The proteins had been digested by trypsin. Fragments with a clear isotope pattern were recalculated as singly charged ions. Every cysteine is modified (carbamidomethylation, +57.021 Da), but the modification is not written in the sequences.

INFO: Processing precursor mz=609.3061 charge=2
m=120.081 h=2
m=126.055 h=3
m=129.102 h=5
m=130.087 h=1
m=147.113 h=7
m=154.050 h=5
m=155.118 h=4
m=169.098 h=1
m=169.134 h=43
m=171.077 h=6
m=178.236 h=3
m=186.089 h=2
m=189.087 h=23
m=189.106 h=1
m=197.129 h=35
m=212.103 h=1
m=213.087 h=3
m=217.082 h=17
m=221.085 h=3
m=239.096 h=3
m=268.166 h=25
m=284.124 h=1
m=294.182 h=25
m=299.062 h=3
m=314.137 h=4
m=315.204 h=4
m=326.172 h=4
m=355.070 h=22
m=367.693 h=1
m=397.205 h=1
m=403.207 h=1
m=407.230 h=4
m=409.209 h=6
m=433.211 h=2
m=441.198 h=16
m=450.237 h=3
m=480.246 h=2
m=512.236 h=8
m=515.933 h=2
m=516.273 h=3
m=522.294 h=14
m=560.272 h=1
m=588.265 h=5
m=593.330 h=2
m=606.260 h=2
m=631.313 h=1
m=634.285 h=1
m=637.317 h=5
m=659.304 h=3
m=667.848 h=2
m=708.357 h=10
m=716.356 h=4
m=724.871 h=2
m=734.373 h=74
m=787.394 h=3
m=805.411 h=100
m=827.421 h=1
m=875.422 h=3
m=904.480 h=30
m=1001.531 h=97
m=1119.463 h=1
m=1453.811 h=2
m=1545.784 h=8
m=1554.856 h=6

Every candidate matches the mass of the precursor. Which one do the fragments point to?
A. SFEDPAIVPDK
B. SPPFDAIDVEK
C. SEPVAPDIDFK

SEPVAPDIDFK, listed as C. b and y ions matched: 1 for A, 1 for B and 13 for C.

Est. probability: 99%
Peaks accounted for: 805.411 (y(7)) | 1001.531 (y(9)) | 734.373 (y(6)) | 169.134 (int(PV-CO)) | 197.129 (int(PV)) | 904.480 (y(8)) | 268.166 (int(PVA)) | 294.182 (y(2)) | 189.087 (a(2)) | 217.082 (b(2)) | 441.198 (int(PDID)) | 522.294 (y(4)) | 147.113 (y(1)) | 409.209 (y(3)) | 637.317 (y(5)) | 129.102 (y(1)-H2O) | 588.265 (int(PDIDF)) | 314.137 (b(3)) | 326.172 (int(EPV)) | 787.394 (y(7)-H2O) | 213.087 (int(PD)) | 120.081 (immonium F) | 480.246 (int(PVAPD)) | 593.330 (int(PVAPDI)) | 403.207 (y(7)++) | 169.098 (int(AP)) | 284.124 (int(APD)) | 130.087 (y(1)-NH3) | 367.693 (y(6)++)